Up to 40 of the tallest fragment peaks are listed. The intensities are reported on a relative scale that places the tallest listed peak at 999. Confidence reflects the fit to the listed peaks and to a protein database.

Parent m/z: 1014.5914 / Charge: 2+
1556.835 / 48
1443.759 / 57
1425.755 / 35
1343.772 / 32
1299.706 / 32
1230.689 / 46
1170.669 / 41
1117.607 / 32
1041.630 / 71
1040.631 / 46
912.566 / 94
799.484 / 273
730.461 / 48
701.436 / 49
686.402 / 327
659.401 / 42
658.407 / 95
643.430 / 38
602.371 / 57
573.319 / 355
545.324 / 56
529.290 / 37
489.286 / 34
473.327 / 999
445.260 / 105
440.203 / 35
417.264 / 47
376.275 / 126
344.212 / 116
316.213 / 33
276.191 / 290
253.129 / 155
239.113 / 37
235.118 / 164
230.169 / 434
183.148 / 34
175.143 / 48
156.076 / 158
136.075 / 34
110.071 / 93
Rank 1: (+229.16)-NTQIIIQEESGIPK(+229.16) - 99%
PTMs: a TMT 6/10/11-plex tag on the N-terminus and a TMT 6/10/11-plex tag on K14
Elemental formula: C84[13C]8H156N20[15N]2O28
Theoretical neutral mass: 2027.1669 Da
Precursor error: +0.7 ppm
Measured neutral mass: 2027.168 Da
Peak annotations:
| m/z | ion |
|---|---|
| 376.275 | y1 |
| 473.327 | y2 |
| 643.430 | y4 |
| 730.461 | y5 |
| 344.212 | b1 |
| 445.260 | b2 |
| 573.319 | b3 |
| 686.402 | b4 |
| 799.484 | b5 |
| 912.566 | b6 |
| 1040.631 | b7 |
| 417.264 | a2 |
| 545.324 | a3 |
| 658.407 | a4 |
| 230.169 | cleaved tag |

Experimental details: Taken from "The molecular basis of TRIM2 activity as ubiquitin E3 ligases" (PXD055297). Species listed for the study: Homo sapiens and Mus musculus. Sample conditions: method: TMT isobaric labelling, high pH reversed-phase fractionation, nanoLC-MS/MS DDA; fraction: fraction 10. Digestion protease: trypsin. Frag. method: HCD.